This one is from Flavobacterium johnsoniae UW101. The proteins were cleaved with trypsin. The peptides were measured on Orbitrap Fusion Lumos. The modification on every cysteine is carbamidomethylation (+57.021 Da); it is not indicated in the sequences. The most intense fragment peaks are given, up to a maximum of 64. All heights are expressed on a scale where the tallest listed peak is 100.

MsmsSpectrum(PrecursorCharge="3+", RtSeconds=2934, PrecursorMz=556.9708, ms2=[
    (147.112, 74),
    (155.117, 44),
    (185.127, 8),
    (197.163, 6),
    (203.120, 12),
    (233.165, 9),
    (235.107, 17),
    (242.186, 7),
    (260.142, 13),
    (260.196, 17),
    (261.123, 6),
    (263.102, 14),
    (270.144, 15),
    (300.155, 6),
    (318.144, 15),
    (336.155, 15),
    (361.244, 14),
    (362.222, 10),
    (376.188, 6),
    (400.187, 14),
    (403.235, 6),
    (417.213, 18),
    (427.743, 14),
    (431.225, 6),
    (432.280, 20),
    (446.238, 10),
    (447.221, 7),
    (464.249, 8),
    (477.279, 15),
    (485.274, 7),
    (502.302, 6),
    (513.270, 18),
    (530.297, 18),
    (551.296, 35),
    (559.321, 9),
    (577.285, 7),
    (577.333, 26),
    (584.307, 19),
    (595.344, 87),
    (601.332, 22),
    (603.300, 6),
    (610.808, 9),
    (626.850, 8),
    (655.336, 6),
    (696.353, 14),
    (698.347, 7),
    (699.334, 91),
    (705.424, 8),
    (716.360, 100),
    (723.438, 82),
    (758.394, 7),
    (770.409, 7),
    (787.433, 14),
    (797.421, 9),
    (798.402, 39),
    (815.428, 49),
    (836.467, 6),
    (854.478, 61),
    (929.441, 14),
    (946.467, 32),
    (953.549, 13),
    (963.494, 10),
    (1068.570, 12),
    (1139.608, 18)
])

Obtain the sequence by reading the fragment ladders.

Taking the precursor at m/z 556.9708 with its charge of 3+, we get a neutral mass of 1667.891 Da.

y series read C-terminus first; origin at water plus a proton (19.018):
y1 147.112: +128.094 = K
y2 260.196: +113.084 = L/I
y3 361.244: +101.048 = T
y4 432.280: +71.036 = A
y5 595.344: +163.064 = Y
y6 723.438: +128.094 = K
y7 854.478: +131.040 = M
y8 953.549: +99.071 = V
y9 1068.570: +115.021 = D
y10 1139.608: +71.038 = A
Beyond the last y ion, up to the whole peptide (MH+): 529.29 = a stretch of undetermined residues

The b ladder begins at 1.007 (a proton) and is read from the N-terminus:
b1 155.117: +154.110 = K with the terminal +26.02
b2 270.144: +115.027 = D
b3 417.213: +147.069 = F
b4 530.297: +113.084 = L/I
b5 601.332: +71.035 = A
b6 716.360: +115.028 = D
b7 815.428: +99.068 = V
b8 946.467: +131.039 = M

With a calculated mass of 1667.896 Da, [Delta:H(2)C(2)]-KDFLADVMKYATIK is the matched peptide. Caveat: nothing in these steps tells L from I.

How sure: high, 90%
Labelled peaks: y1+ at 147.112; y2+ at 260.196; y3+ at 361.244; y4+ at 432.280; y5+ at 595.344; y6+ at 723.438; y6++ at 362.222; y7+ at 854.478; y7++ at 427.743; y8+ at 953.549; y8++ at 477.279; y9+ at 1068.570; y10+ at 1139.608; y11++ at 626.850; b1+ at 155.117; b2+ at 270.144; b3+ at 417.213; b4+ at 530.297; b5+ at 601.332; b6+ at 716.360; b7+ at 815.428; b8+ at 946.467; y2-H2O+ at 242.186; y5-H2O+ at 577.333; y6-H2O+ at 705.424; y7-H2O+ at 836.467; b3-NH3+ at 400.187; b4-NH3+ at 513.270; b5-NH3+ at 584.307; b6-H2O+ at 698.347; b6-NH3+ at 699.334; b7-H2O+ at 797.421; b7-NH3+ at 798.402; b8-NH3+ at 929.441; b10-NH3++ at 610.808; b12-H2O++ at 696.353; a4+ at 502.302; a7+ at 787.433; p-NH3+++ at 551.296; internal-LA at 185.127; internal-YA at 235.107; internal-MK at 260.142; internal-DF at 263.102; internal-LAD at 300.155; internal-YAT-H2O at 318.144; internal-YAT at 336.155; internal-DFL at 376.188; internal-DFLA at 447.221; internal-KYAT at 464.249